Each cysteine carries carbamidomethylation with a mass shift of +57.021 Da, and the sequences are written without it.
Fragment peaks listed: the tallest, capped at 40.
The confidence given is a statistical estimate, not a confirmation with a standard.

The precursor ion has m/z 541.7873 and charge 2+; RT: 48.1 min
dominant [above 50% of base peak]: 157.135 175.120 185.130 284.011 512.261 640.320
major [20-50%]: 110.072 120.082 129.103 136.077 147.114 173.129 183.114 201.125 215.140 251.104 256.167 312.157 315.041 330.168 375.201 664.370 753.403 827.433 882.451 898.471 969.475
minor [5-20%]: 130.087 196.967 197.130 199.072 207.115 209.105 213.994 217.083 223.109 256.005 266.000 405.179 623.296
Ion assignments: 175.120 is y1 +R, 375.201 is y3 +AQ(deam), 512.261 is y4 +H, 640.320 is y5 +Q, 753.403 is y6 +L, 882.451 is y7 +E, 969.475 is y8 +S, 201.125 is b2 +LS, 330.168 is b3 +E, 623.296 is y5-NH3, 183.114 is b2-H2O, 312.157 is b3-H2O, 173.129 is a2, 110.072 is imm. H
Assignment: LSELQHAQ(deam)R - firm
Chemical formula: C45H75N15O16
Backbone bonds with an ion: 7 of 8
Protein match: Guanylate-binding protein 5 (GBP5, Q96PP8)
Position in protein: 567-575
Taxon: Homo sapiens

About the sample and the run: The sample material stems from Homo sapiens. For these spectra the fragmentation method was HCD.